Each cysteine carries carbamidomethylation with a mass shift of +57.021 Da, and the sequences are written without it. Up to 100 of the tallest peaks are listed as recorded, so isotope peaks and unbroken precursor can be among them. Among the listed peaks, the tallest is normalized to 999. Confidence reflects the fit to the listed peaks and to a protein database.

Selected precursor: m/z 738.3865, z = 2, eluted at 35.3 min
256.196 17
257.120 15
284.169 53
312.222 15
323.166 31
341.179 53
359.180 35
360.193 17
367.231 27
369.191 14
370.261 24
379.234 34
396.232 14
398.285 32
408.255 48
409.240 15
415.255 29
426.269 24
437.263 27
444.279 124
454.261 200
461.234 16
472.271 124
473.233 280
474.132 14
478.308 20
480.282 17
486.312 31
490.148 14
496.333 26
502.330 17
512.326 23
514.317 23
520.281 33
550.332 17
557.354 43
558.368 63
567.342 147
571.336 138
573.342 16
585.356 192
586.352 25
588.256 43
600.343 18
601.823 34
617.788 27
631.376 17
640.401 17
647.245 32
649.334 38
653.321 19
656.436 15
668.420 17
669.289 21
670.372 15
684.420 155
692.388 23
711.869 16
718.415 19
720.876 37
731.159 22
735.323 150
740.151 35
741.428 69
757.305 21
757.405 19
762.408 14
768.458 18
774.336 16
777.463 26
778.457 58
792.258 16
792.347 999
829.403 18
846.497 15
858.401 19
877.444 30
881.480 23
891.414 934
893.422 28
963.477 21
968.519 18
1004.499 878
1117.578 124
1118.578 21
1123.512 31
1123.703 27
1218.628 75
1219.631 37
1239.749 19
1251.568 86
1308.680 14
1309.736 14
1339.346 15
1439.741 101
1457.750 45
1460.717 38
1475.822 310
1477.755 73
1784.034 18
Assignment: GISTLIVGFDPNDK
ID confidence: 99%
Elemental formula: C66H106N16O22; Theoretical neutral mass: 1474.7668 Da; Precursor error: -5.6 ppm; Backbone bonds with an ion: 8 of 13; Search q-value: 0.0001; Protein: Proteasome subunit beta (PDIGIT_LOCUS2489, A0A9W4XQY2); Organism: Periconia digitata; Observed mass: 1474.758 Da; Order not fixed by the main ion series: G1-S3, P11-K14
Fragment matches:
341.179	b4-H2O
415.255	int ISTL
444.279	a5
454.261	b5-H2O
472.271	b5
473.233	y4
567.342	b6-H2O
585.356	b6
588.256	y5
684.420	b7
735.323	y6
774.336	y7-H2O
792.347	y7
891.414	y8
1004.499	y9
1117.578	y10
1118.578	y10 isotope
1218.628	y11
1219.631	y11 isotope

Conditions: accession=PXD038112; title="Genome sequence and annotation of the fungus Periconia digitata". Source organism: Periconia digitata. Sample conditions: strain: Y3 (CNCM I-4278); material: mycelium. The protease here was trypsin. Spectra were acquired on timsTOF Pro.